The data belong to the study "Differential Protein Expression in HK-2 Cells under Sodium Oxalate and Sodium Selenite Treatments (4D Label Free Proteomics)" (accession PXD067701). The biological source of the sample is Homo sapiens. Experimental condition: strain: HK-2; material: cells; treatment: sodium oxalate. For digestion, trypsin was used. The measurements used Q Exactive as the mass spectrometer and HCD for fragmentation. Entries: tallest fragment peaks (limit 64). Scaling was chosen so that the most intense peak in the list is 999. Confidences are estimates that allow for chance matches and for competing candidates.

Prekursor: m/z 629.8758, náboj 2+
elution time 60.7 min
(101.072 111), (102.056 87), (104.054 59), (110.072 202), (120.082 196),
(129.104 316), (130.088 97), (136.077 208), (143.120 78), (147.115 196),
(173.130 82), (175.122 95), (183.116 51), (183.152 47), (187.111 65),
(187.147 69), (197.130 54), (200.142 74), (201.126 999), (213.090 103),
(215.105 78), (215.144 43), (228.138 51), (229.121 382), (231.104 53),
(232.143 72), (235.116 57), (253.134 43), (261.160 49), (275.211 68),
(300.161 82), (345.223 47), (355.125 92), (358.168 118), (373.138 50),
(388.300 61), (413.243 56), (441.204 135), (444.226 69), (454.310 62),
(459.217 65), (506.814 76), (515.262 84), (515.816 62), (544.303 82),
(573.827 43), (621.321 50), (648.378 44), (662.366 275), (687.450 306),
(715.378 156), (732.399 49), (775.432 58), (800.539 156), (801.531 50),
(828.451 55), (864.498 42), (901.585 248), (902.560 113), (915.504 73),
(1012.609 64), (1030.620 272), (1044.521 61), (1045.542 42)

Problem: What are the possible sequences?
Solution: DIETIGEILKK
Reliability: secure, 99%
Next best: -

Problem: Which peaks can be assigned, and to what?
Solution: 147.115: y1, 275.211: y2, 388.300: y3, 687.450: y6, 800.539: y7, 901.585: y8, 1030.620: y9, 515.816: y9^2+, 229.121: b2, 358.168: b3, 459.217: b4, 129.104: y1-18, 130.088: y1-17, 1012.609: y9-18, 506.814: y9-18^2+, 441.204: b4-18, 201.126: a2, 300.161: internal-IGE, 413.243: internal-IGEI, 102.056: E immonium

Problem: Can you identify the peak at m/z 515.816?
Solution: m/z 515.816, ion y9^2+, the last 9 residues (ETIGEILKK), charge 2+.

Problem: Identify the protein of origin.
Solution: Heterogeneous nuclear ribonucleoprotein K (HNRNPK, P61978), residues 93 to 103.